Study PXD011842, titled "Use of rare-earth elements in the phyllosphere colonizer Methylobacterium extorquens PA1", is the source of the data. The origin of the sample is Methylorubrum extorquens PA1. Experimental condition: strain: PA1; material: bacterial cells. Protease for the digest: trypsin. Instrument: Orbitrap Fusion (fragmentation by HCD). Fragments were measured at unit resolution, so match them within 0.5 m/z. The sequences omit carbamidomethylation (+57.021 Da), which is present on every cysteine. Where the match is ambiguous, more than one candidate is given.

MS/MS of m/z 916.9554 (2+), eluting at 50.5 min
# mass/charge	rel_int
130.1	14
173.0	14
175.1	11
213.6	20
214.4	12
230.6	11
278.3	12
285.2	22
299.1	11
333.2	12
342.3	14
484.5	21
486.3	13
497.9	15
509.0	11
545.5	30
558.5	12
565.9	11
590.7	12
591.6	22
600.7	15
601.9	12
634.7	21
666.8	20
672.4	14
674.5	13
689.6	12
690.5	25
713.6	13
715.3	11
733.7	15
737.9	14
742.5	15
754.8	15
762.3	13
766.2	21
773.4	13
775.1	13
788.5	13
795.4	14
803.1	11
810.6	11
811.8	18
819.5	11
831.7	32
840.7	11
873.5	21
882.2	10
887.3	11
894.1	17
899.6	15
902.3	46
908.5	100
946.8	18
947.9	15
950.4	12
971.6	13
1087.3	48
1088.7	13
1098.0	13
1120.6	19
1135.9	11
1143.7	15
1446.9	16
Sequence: RLSFGEGSASQPAWSPR
Estimated confidence: 0.90
Calculated monoisotopic mass: 1831.8965 Da
Species: Methylorubrum extorquens
Observed mass: 1831.896 Da
Residues the ladder does not order: R1-E6, G7-Q11, P12-A13, W14-P16
Explained peaks: 175.1 -> y1 | 342.3 -> y3-NH3 | 486.3 -> b4-H2O | 545.5 -> y4 | 672.4 -> b6-H2O | 690.5 -> b6 | 713.6 -> y6 | 1120.6 -> b11 | 1143.7 -> y11